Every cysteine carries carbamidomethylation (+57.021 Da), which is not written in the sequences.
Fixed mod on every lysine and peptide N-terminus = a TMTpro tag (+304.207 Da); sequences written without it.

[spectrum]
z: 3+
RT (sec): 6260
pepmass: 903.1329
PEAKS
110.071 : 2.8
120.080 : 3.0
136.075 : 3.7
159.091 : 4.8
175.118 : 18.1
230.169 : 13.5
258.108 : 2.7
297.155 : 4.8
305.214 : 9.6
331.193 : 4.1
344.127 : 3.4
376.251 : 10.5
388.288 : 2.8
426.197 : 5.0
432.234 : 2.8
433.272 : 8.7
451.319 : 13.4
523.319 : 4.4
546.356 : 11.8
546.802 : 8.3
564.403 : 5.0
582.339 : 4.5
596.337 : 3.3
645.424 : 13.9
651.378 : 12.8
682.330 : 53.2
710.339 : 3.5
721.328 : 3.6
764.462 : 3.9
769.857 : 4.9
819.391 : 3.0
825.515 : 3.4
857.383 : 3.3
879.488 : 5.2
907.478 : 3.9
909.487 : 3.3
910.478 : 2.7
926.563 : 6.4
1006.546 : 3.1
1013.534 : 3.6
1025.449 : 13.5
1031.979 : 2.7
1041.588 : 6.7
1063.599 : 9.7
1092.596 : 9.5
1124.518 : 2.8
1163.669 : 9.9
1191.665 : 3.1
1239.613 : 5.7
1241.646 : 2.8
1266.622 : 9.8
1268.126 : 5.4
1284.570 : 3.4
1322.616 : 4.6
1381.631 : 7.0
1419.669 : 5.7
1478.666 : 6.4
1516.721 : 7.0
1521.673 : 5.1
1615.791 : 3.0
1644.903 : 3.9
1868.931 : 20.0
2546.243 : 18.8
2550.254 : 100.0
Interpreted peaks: 175.12 y1 +R, 432.23 y3 +WA, 682.33 y5 +YS, 1025.45 y8 +PMD, 1124.52 y9 +V, 1322.62 y11 +PT, 1419.67 y12 +P, 710.34 y12++, 1516.72 y13 +P, 1615.79 y14 +V, 1031.98 y18++, 433.27 b2 +GA, 546.36 b3 +I, 645.42 b4 +V, 1092.60 b8, 1191.67 b9 +V, 1163.67 a9, 297.16 int PAQ, 344.13 int PMD, 136.08 Y immonium, 159.09 W immonium, 305.21 whole tag
Candidate: GAIVPAQEVPPPTVPMDYSWAR, carrying a sodium ion in place of a proton (+21.982 Da) at an undetermined site
Probability: 90%
Alternatives: none in contention
Neutral mass: 2706.377 Da

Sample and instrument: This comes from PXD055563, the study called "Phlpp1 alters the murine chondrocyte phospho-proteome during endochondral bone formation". Biological source: Mus musculus. Experimental condition: material: chondrocytes; extract: total protein (unenriched); fraction: 04. enzyme=trypsin. The instrument in this experiment was Orbitrap Fusion Lumos.